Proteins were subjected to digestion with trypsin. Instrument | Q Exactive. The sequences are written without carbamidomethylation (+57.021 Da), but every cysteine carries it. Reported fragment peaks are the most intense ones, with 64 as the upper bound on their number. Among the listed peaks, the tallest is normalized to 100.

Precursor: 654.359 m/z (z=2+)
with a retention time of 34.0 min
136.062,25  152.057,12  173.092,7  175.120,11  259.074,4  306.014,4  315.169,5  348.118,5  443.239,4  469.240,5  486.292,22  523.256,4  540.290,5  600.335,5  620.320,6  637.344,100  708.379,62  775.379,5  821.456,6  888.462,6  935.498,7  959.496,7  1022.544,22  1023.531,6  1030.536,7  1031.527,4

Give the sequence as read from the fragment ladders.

The precursor ion (m/z 654.359, charge 2+) has a neutral mass of 1306.703 Da.

Stepping through the y ions from the C-terminus, beginning from water plus a proton (19.018):
y1 175.120: +156.102 = R
y ion 443.239: +268.119 = possibly H + M (order not shown)
y ion 540.290: +97.051 = P
y ion 637.344: +97.054 = P
y ion 708.379: +71.035 = A
y ion 821.456: +113.077 = L/I
y ion 935.498: +114.042 = N
y ion 1022.544: +87.046 = S
The gap from the last y ion to the whole peptide (MH+) is 285.17, which corresponds to possibly V + W (order not shown)

Starting from a proton (1.007), the b series reads from the N-terminus:
b2 173.092: +172.085 = possibly A + T (order not shown)
b ion 600.335: +427.243 = a gap of unknown composition

b 173.092 plus y 1022.544 differs from the neutral mass plus two protons by 113.08 = L/I

These singly charged ions give only part of the sequence: {172.085}LSNLAPP{268.119}R. Each L may be isoleucine.

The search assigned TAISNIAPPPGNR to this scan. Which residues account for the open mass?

TA weighs 172.085, for the gap of 172.085.
PGN weighs 268.117, for the gap of 268.119.
Peptide mass: 1306.699 Da (calculated).

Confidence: very strong
Explained peaks: y1 175.120, y4 443.239, y5 540.290, y6 637.344, y7 708.379, y8 821.456, y9 935.498, y10 1022.544, b2 173.092, b6 600.335, y5-NH3 523.256, y6-NH3 620.320, b5-H2O 469.240, int(ISN) 315.169